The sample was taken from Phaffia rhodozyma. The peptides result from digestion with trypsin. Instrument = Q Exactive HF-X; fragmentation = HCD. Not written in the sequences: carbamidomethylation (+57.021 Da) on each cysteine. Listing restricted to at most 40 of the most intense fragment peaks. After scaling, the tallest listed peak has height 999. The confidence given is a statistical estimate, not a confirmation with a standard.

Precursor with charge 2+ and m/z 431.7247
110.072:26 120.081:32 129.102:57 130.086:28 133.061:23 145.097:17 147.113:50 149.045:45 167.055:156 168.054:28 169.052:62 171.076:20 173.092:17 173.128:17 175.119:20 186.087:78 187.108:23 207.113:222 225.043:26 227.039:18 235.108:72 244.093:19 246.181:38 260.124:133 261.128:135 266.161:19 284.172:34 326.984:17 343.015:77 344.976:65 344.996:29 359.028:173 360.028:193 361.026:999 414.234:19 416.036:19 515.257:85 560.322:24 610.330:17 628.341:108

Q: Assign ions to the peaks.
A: 147.113 -> y1; 284.172 -> y2; 515.257 -> y5; 628.341 -> y6; 235.108 -> b2; 129.102 -> y1-H2O; 130.086 -> y1-NH3; 266.161 -> y2-H2O; 610.330 -> y6-H2O; 207.113 -> a2; 110.072 -> H immonium; 120.081 -> F immonium

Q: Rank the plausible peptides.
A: SFLGSSHK (confidence 99%)

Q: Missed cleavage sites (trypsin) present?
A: No missed sites.

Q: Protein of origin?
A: Allergen (A0A0F7SLD7), residues 6 to 13.

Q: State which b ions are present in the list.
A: b2.

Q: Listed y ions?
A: y1, y2, y5 and y6.